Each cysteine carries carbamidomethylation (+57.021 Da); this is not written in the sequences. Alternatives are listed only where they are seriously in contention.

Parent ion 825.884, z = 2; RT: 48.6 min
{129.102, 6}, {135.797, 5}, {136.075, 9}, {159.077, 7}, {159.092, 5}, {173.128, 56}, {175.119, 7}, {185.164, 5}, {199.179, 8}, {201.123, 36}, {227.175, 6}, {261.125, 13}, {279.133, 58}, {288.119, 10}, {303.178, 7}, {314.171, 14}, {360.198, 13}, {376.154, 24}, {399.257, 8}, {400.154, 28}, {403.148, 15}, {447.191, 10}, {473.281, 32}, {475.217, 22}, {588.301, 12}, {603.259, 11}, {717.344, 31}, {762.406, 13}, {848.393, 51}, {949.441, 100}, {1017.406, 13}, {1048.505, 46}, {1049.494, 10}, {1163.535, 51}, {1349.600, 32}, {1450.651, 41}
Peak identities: 159.077 internal TG, 173.128 a2+, 175.119 y1+, 201.123 b2+, 288.119 internal TGE, 303.178 y3+, 360.198 y4+, 403.148 internal TGED, 447.191 internal DVTM, 473.281 y5+, 475.217 y9++, 588.301 y6+, 603.259 b6+, 717.344 y7+, 848.393 y8+, 949.441 y9+, 1048.505 y10+, 1163.535 y11+, 1349.600 y13+, 1450.651 y14+
Candidate peptides:
1) TVTGEDVTMEDLGGAR	very high
Modified residues: none
Explained intensity: 72%
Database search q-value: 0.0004
Neutral mass: 1649.753 Da

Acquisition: The digestion used trypsin. Instrument: Q Exactive, HCD.